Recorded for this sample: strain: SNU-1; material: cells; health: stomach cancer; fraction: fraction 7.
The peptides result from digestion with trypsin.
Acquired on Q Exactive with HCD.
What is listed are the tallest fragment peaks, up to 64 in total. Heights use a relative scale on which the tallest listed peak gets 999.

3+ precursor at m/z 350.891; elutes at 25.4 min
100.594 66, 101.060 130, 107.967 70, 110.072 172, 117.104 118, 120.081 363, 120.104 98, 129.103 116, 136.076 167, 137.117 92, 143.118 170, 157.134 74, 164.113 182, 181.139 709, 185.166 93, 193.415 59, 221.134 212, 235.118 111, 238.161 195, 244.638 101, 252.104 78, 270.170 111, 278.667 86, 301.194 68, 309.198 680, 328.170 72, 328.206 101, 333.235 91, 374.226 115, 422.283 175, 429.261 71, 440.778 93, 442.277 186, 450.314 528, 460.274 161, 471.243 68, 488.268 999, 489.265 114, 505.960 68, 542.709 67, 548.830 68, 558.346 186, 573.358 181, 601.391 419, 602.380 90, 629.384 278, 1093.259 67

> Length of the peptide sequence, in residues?
Number of residues: 9.

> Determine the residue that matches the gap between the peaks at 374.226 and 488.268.
Observed difference: 114.042. Matching residue: asparagine (N). Residue mass: 114.043.

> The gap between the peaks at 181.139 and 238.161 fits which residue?
The gap equals 57.022 and corresponds to glycine (G), which has a residue mass of 57.021.

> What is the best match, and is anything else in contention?
- R(+6.02)PNNLVIGR(+6.02), probability 99%

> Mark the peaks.
164.113 = y1-17; 181.139 = y1; 221.134 = y2-17; 238.161 = y2; 244.638 = b4^2+; 333.235 = y3-18; 374.226 = b3; 450.314 = y4; 460.274 = a4; 471.243 = b4-17; 488.268 = b4

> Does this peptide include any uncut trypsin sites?
No site was missed.